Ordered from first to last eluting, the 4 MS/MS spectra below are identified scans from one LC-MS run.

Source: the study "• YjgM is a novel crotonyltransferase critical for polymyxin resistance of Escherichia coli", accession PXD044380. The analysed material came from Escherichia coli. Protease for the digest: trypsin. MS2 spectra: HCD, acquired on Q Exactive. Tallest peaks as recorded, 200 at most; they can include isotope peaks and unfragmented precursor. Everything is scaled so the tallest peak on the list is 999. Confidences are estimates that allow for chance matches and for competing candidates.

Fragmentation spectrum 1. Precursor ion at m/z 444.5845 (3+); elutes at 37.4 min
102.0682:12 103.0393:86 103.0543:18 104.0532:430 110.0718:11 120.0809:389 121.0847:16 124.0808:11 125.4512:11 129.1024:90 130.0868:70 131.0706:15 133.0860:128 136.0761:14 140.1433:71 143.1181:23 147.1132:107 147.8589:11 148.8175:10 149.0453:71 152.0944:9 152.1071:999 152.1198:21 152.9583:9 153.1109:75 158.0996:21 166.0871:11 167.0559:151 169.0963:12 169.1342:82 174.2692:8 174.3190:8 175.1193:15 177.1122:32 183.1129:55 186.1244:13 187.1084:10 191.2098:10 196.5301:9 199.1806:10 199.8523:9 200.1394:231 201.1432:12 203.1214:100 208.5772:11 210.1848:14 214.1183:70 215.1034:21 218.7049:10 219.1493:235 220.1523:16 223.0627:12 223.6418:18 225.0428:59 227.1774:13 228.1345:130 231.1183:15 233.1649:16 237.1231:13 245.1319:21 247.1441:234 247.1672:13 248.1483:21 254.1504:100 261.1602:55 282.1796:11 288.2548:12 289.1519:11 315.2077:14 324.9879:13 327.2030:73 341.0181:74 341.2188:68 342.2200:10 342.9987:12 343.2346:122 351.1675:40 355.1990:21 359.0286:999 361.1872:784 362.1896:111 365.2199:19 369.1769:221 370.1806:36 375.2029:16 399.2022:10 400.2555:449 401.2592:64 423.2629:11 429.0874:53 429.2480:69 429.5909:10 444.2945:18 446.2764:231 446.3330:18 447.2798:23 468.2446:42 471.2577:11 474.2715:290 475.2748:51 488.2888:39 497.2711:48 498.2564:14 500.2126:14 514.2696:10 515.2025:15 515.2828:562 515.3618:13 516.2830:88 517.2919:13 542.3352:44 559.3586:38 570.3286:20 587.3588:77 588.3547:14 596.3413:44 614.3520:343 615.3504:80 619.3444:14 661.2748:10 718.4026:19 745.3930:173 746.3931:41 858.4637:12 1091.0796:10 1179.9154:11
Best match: FVNILMVDGK[+68.0262]K (prob. 99%)
Backbone bonds with an ion: 9 of 10
Peak assignments: 104.0532 = immonium M; 120.0809 = immonium F; 121.0847 = immonium F isotope; 129.1024 = y1-18; 130.0868 = y1-17; 147.1132 = y1; 186.1244 = int(VN-28); 187.1084 = int(VD-28); 199.1806 = int(IL-28); 200.1394 = int(NI-28); 201.1432 = int(NI-28) isotope; 203.1214 = int(MV-28); 214.1183 = int(VN); 215.1034 = int(VD); 219.1493 = a2; 220.1523 = a2 isotope; 227.1774 = int(IL); 228.1345 = int(NI); 231.1183 = int(MV); 245.1319 = int(LM); 247.1441 = b2; 248.1483 = b2 isotope; 254.1504 = int(GK[+68.0262]); 327.2030 = int(VNI); 341.2188 = int(NIL); 342.2200 = int(NIL) isotope; 343.2346 = y2; 361.1872 = b3; 362.1896 = b3 isotope; 369.1769 = int(DGK[+68.0262]); 370.1806 = int(DGK[+68.0262]) isotope; 400.2555 = y3; 401.2592 = y3 isotope; 446.2764 = a4; 447.2798 = a4 isotope; 468.2446 = int(VDGK[+68.0262]); 474.2715 = b4; 475.2748 = b4 isotope; 497.2711 = y4-18; 498.2564 = y4-17; 515.2828 = y4; 516.2830 = y4 isotope; 559.3586 = a5; 570.3286 = b5-17; 587.3588 = b5; 596.3413 = y5-18; 614.3520 = y5; 615.3504 = y5 isotope; 718.4026 = b6; 745.3930 = y6; 746.3931 = y6 isotope

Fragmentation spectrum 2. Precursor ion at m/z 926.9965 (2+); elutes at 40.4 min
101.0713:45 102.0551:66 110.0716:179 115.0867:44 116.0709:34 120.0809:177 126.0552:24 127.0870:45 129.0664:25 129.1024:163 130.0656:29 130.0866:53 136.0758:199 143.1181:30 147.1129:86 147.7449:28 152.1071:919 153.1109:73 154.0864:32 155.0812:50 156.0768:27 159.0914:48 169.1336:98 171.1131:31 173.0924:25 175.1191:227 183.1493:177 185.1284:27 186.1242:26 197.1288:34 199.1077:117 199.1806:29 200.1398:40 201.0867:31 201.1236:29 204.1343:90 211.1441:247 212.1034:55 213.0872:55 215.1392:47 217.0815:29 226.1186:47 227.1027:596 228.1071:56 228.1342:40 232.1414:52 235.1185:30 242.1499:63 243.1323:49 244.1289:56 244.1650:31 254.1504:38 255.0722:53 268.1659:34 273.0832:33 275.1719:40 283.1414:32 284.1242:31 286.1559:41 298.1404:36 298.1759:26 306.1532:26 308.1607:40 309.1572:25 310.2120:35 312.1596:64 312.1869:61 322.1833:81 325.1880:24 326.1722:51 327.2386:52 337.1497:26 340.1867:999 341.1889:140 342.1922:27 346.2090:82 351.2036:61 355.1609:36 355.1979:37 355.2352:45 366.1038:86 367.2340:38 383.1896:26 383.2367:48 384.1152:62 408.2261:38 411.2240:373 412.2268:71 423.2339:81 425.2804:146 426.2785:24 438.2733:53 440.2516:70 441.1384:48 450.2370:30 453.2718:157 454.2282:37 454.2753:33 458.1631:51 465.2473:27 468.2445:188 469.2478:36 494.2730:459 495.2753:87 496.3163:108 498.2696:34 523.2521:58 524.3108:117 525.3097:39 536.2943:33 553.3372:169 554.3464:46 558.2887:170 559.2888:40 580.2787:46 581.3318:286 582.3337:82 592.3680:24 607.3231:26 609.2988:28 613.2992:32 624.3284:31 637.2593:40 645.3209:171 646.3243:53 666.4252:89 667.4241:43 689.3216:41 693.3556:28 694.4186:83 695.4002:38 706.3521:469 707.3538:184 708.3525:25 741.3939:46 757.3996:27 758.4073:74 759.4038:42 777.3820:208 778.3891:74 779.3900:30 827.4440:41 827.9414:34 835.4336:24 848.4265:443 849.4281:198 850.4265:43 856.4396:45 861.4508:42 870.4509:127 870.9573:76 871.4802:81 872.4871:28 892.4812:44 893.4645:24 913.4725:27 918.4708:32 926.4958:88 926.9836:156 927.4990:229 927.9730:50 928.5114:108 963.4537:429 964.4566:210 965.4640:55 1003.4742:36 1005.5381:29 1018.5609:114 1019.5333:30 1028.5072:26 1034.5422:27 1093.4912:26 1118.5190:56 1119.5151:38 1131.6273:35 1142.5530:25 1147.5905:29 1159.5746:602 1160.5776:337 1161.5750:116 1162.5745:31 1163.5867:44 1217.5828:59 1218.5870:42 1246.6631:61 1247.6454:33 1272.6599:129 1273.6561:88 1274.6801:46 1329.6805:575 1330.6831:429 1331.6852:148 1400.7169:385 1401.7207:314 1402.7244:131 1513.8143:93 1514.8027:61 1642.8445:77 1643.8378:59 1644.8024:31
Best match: IPELAGIK[+68.0262]DAAPDATFR (prob. 99%)
Backbone bonds with an ion: 15 of 16
Peak assignments: 101.0713 = int(AG-28); 102.0551 = immonium E; 120.0809 = immonium F; 129.0664 = int(AG); 143.1181 = int(GI-28); 155.0812 = int(AT-18); 171.1131 = int(GI); 173.0924 = int(AT); 175.1191 = y1; 183.1493 = a2; 185.1284 = int(LA); 199.1077 = int(PE-28); 211.1441 = b2; 213.0872 = int(PD); 215.1392 = int(EL-28); 227.1027 = int(PE); 228.1071 = int(PE) isotope; 242.1499 = int(LAG); 243.1323 = int(EL); 284.1242 = int(APD); 310.2120 = int(IK[+68.0262]); 340.1867 = b3; 341.1889 = b3 isotope; 342.1922 = b3 2nd isotope; 355.1609 = int(DAAP); 355.2352 = int(LAGI); 367.2340 = int(GIK[+68.0262]); 383.1896 = int(K[+68.0262]DA); 411.2240 = int(PELA); 412.2268 = int(PELA) isotope; 423.2339 = y3; 438.2733 = int(AGIK[+68.0262]); 453.2718 = b4; 454.2282 = int(K[+68.0262]DAA); 454.2753 = b4 isotope; 468.2445 = int(PELAG); 469.2478 = int(PELAG) isotope; 494.2730 = y4; 495.2753 = y4 isotope; 496.3163 = a5; 524.3108 = b5; 525.3097 = b5 isotope; 553.3372 = a6; 581.3318 = b6; 582.3337 = b6 isotope; 609.2988 = y5; 689.3216 = y6-17; 694.4186 = b7; 706.3521 = y6; 707.3538 = y6 isotope; 708.3525 = y6 2nd isotope; 757.3996 = y14^2; 777.3820 = y7; 778.3891 = y7 isotope; 779.3900 = y7 2nd isotope; 848.4265 = y8; 849.4281 = y8 isotope; 850.4265 = y8 2nd isotope; 861.4508 = y16-18^2; 870.4509 = y16^2; 870.9573 = y16^2 isotope; 963.4537 = y9; 964.4566 = y9 isotope; 965.4640 = y9 2nd isotope; 1142.5530 = y10-17; 1159.5746 = y10; 1160.5776 = y10 isotope; 1161.5750 = y10 2nd isotope; 1162.5745 = y10 3rd isotope; 1272.6599 = y11; 1273.6561 = y11 isotope; 1329.6805 = y12; 1330.6831 = y12 isotope; 1331.6852 = y12 2nd isotope; 1400.7169 = y13; 1401.7207 = y13 isotope; 1402.7244 = y13 2nd isotope; 1513.8143 = y14; 1642.8445 = y15; 1643.8378 = y15 isotope

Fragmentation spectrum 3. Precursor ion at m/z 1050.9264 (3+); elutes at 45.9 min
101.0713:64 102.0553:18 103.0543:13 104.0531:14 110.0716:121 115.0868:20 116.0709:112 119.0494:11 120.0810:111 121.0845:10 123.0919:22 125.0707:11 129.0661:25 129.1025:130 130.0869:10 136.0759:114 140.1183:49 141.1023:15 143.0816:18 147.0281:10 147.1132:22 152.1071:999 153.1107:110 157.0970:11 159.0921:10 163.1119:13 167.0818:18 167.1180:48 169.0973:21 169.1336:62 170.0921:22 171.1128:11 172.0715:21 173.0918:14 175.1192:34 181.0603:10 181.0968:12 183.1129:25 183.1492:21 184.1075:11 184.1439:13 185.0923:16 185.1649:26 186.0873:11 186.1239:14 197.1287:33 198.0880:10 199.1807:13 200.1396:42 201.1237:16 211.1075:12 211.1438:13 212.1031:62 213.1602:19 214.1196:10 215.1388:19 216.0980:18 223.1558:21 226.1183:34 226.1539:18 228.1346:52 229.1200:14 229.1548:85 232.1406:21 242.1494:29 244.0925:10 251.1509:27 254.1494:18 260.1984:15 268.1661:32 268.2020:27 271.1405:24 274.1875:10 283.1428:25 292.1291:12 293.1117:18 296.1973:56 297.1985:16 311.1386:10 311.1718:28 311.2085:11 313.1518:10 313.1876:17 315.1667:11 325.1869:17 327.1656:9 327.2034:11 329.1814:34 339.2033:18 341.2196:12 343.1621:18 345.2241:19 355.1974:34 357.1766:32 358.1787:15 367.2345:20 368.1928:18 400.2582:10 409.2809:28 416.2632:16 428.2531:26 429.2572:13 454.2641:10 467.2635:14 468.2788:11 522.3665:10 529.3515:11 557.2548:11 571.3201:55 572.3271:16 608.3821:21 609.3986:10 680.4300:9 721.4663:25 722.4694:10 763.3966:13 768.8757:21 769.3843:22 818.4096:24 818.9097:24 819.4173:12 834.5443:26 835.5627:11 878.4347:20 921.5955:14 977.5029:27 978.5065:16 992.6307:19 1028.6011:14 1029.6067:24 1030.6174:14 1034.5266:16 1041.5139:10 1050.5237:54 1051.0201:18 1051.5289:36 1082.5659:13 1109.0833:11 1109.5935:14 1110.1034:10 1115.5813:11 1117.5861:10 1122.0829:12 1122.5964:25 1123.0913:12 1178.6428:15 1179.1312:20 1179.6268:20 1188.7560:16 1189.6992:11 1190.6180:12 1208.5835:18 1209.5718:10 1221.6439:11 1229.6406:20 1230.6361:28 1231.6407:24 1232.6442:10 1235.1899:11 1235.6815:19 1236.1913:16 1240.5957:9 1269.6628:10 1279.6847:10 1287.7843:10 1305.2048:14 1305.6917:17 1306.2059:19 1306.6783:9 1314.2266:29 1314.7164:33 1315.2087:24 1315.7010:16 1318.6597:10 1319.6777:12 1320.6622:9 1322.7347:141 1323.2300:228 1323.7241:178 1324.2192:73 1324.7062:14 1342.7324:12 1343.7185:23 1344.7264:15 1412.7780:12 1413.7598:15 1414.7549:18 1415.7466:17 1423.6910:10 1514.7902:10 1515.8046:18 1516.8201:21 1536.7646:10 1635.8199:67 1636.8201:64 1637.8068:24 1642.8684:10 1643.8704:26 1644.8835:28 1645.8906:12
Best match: ISQVPTHDVGPYQNVPSKPVVILSAK[+68.0262]VLP (prob. 90%)
Backbone bonds with an ion: 14 of 28
Peak assignments: 101.0713 = immonium Q; 110.0716 = immonium H; 116.0709 = y1; 136.0759 = immonium Y; 183.1129 = b2-18; 201.1237 = b2; 211.1438 = y2-18; 229.1548 = y2; 311.1718 = b3-18; 329.1814 = b3; 400.2582 = a4; 428.2531 = b4; 429.2572 = b4 isotope; 768.8757 = b14^2; 769.3843 = b14^2 isotope; 818.4096 = b15^2; 818.9097 = b15^2 isotope; 819.4173 = b15^2 2nd isotope; 878.4347 = b8; 977.5029 = b9; 978.5065 = b9 isotope; 1034.5266 = b10; 1122.0829 = b21^2; 1178.6428 = b22^2; 1235.1899 = b23^2; 1235.6815 = b23^2 isotope; 1236.1913 = b23^2 2nd isotope; 1305.2048 = b25-18^2; 1314.2266 = b25^2; 1536.7646 = b14; 1635.8199 = b15; 1636.8201 = b15 isotope

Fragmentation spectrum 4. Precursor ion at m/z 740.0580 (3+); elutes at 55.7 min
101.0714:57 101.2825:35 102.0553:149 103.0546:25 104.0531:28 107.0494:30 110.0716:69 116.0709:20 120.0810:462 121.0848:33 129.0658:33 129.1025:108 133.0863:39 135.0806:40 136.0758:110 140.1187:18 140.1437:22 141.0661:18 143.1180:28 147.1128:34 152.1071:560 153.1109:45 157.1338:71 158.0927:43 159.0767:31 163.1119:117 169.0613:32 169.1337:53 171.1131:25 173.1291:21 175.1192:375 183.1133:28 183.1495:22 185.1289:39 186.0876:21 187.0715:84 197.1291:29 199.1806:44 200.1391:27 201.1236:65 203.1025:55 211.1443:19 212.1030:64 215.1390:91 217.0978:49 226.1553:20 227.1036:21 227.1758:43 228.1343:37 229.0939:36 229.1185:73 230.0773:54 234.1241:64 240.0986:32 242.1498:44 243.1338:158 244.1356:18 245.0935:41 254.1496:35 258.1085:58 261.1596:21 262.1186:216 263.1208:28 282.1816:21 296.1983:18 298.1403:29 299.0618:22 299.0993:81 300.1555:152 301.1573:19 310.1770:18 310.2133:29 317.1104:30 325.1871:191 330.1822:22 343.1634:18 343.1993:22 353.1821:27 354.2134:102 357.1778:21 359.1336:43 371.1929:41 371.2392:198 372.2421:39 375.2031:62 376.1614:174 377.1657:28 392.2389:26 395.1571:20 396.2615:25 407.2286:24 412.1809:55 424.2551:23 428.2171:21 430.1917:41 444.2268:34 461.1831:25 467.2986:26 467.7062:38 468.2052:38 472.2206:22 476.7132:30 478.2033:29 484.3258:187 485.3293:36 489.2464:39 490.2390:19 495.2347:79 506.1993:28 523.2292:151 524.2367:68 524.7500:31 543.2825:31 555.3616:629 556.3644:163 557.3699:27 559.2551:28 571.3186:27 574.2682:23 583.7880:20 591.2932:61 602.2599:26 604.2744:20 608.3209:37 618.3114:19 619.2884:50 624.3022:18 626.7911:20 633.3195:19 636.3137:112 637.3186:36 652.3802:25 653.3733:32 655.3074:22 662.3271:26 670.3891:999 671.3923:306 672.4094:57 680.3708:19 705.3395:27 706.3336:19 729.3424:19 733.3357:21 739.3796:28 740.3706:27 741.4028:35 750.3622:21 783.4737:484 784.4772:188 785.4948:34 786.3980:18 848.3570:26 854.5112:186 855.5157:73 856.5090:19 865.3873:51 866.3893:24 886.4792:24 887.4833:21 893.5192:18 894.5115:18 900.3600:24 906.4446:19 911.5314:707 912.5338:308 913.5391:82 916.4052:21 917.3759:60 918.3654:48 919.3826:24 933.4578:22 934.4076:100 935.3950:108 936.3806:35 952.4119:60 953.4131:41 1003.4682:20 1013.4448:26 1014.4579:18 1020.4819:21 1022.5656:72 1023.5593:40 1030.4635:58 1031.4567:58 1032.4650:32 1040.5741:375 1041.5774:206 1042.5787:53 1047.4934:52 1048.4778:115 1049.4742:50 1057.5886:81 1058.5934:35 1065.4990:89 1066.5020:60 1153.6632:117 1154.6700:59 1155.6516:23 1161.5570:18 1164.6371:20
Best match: FNNFINDSLLEGAIDALK[+68.0262]R (prob. 99%)
Backbone bonds with an ion: 17 of 18
Peak assignments: 101.0714 = int(GA-28); 102.0553 = immonium E; 120.0810 = immonium F; 121.0848 = immonium F isotope; 129.0658 = int(GA); 157.1338 = int(AI-28); 158.0927 = y1-17; 159.0767 = int(EG-28); 169.0613 = int(EG-18); 173.1291 = int(SL-28); 175.1192 = y1; 183.1133 = int(SL-18); 185.1289 = int(AI); 187.0715 = int(EG); 199.1806 = int(LL-28); 200.1391 = int(IN-28); 201.1236 = int(SL); 215.1390 = int(LE-28); 227.1758 = int(LL); 228.1343 = int(IN); 229.0939 = int(NN); 229.1185 = int(ID); 230.0773 = int(ND); 234.1241 = a2; 240.0986 = int(EGA-18); 242.1498 = int(GAI); 243.1338 = int(LE); 244.1356 = int(LE) isotope; 245.0935 = b2-17; 258.1085 = int(EGA); 261.1596 = int(FI); 262.1186 = b2; 263.1208 = b2 isotope; 299.0993 = int(NDS-18); 300.1555 = int(LEG); 301.1573 = int(LEG) isotope; 310.2133 = int(LK[+68.0262]); 317.1104 = int(NDS); 343.1634 = int(IND); 354.2134 = y2-17; 357.1778 = int(GAID); 359.1336 = b3-17; 371.1929 = int(LEGA); 371.2392 = y2; 372.2421 = y2 isotope; 375.2031 = int(NFI); 376.1614 = b3; 377.1657 = b3 isotope; 392.2389 = y6^2; 430.1917 = int(INDS); 467.2986 = y3-17; 484.3258 = y3; 485.3293 = y3 isotope; 489.2464 = int(NNFI); 495.2347 = a4; 506.1993 = b4-17; 523.2292 = b4; 524.2367 = b4 isotope; 555.3616 = y4; 556.3644 = y4 isotope; 557.3699 = y4 2nd isotope; 608.3209 = a5; 619.2884 = b5-17; 636.3137 = b5; 637.3186 = b5 isotope; 652.3802 = y5-18; 670.3891 = y5; 671.3923 = y5 isotope; 733.3357 = b6-17; 750.3622 = b6; 783.4737 = y6; 784.4772 = y6 isotope; 848.3570 = b7-17; 854.5112 = y7; 855.5157 = y7 isotope; 865.3873 = b7; 866.3893 = b7 isotope; 893.5192 = y8-18; 894.5115 = y8-17; 911.5314 = y8; 912.5338 = y8 isotope; 913.5391 = y8 2nd isotope; 934.4076 = b8-18; 935.3950 = b8-17; 952.4119 = b8; 953.4131 = b8 isotope; 1022.5656 = y9-18; 1040.5741 = y9; 1041.5774 = y9 isotope; 1042.5787 = y9 2nd isotope; 1047.4934 = b9-18; 1048.4778 = b9-17; 1049.4742 = b9-17 isotope; 1065.4990 = b9; 1066.5020 = b9 isotope; 1153.6632 = y10; 1154.6700 = y10 isotope; 1161.5570 = b10-17